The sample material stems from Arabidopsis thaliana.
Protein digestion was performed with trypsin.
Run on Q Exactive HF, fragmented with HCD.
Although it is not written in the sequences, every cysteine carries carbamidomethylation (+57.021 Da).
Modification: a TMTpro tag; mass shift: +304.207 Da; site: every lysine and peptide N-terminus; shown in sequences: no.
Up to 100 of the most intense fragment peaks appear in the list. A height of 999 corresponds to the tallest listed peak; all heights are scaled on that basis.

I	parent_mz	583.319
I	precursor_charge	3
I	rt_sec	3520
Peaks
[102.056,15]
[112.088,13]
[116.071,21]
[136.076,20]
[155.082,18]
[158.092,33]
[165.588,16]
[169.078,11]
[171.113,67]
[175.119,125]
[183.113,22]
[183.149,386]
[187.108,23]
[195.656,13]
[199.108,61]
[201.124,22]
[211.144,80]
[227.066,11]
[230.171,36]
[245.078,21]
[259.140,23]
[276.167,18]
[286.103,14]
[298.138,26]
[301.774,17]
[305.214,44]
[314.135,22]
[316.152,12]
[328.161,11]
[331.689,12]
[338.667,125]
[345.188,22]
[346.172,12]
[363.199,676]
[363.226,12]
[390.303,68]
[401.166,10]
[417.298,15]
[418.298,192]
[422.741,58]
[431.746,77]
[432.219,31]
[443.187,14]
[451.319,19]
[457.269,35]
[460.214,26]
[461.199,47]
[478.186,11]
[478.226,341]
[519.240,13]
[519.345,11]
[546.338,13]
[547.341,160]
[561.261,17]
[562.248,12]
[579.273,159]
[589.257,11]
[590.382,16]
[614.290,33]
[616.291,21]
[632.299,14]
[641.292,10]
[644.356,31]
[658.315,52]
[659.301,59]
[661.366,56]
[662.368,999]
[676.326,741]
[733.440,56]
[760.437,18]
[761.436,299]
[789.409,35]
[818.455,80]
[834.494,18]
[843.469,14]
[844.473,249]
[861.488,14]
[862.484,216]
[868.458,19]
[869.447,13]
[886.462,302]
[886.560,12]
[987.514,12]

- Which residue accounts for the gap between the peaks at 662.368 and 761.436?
  The difference is 99.068, which corresponds to valine (V), residue mass 99.068.

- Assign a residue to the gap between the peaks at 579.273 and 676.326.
  The gap comes to 97.053. The residue that fits is proline (P), residue mass 97.053.

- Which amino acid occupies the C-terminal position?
  Residue: arginine (R).

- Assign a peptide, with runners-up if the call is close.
  1) IEDVTPIPTDSTR (confidence 99%)

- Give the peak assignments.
  662.368 is b3 | 676.326 is y6 | 363.199 is y3 | 183.149 is internal PI-CO | 478.226 is y4 | 886.462 is y8 | 761.436 is b4 | 844.473 is b5-H2O | 862.484 is b5 | 418.298 is b1 | 547.341 is b2 | 579.273 is y5 | 175.119 is y1 | 338.667 is y6²⁺ | 211.144 is internal PI | 390.303 is a1 | 171.113 is internal TP-CO | 199.108 is internal TP | 659.301 is y6-NH3 | 733.440 is a4 | 658.315 is y6-H2O | 461.199 is y4-NH3 | 305.214 is tag ion | 789.409 is y7 | 158.092 is y1-NH3 | 644.356 is b3-H2O | 460.214 is y4-H2O | 298.138 is internal DVT-H2O | 259.140 is y2-NH3 | 345.188 is y3-H2O | 201.124 is internal VT | 314.135 is internal PTD | 183.113 is internal VT-H2O | 245.078 is internal ED | 868.458 is y8-H2O | 276.167 is y2 | 834.494 is a5 | 561.261 is y5-H2O | 102.056 is immonium E | 112.088 is immonium R-NH3 | 316.152 is internal DVT | 562.248 is y5-NH3 | 346.172 is y3-NH3 | 987.514 is y9 | 227.066 is internal ED-H2O | 519.345 is a2 | 401.166 is internal PTDS

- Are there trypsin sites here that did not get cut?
  No.

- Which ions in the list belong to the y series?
  y1, y2, y3, y4, y5, y6, y7, y8 and y9.